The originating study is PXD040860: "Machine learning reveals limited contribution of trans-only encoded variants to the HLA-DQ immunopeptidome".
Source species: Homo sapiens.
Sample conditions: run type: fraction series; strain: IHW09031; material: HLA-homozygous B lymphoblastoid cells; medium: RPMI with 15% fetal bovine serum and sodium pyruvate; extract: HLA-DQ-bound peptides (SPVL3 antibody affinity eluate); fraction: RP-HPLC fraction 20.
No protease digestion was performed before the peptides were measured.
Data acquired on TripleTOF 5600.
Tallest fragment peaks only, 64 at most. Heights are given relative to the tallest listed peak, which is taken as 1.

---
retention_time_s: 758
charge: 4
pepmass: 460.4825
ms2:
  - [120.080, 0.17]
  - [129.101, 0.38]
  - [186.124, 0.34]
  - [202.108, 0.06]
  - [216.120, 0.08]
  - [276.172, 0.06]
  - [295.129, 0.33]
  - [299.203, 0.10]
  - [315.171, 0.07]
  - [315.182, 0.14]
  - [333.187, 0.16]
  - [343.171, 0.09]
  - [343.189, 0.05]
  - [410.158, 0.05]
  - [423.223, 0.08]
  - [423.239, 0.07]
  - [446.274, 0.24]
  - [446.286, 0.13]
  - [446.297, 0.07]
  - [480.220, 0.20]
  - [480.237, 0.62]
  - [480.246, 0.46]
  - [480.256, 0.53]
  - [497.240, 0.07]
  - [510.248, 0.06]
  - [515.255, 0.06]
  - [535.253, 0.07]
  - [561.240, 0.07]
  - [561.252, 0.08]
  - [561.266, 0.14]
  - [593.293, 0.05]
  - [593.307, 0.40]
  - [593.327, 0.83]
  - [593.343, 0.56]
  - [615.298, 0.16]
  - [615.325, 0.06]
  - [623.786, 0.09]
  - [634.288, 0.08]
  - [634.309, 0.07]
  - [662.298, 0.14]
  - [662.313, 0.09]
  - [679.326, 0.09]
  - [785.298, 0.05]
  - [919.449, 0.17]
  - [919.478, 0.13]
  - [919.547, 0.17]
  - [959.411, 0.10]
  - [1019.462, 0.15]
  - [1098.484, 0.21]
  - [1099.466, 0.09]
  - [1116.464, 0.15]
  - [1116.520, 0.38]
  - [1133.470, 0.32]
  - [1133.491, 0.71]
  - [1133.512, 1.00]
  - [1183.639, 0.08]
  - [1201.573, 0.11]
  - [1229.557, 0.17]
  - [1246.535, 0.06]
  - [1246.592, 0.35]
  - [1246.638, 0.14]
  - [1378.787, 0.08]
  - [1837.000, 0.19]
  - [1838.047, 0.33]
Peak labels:
mz,ion
295.13,y2+
423.22,y3+
480.25,y4+
593.33,y5+
343.17,b3+
561.24,b5+
662.30,b6+
1019.46,b9+
510.25,b9++
1133.49,b10+
1246.59,b11+
623.79,b11++
497.24,b5-CH4SO+
1116.46,b10-NH3+
1229.56,b11-NH3+
615.30,b11-NH3++
315.18,a3+
634.29,a6+
299.20,LGK internal
333.19,GKF internal
446.27,LGKF internal
120.08,Imm-F
Putative peptide: GERAM[Oxidation]TKDNNLLGKFE, 0.99
Molecular formula: C77H127N23O27S
Theoretical neutral mass: 1837.8992 Da
Mass error: +0.9 ppm
Share of listed intensity explained: 37%
Backbone bonds with an ion: 9 of 15
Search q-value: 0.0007
Source protein: Heat shock cognate 71 kDa protein (HSPA8, P11142)
Organism: Homo sapiens
Measured neutral mass: 1837.901 Da
Order not fixed by the main ion series: G1-R3, A4-M5, K7-N9, F15-E16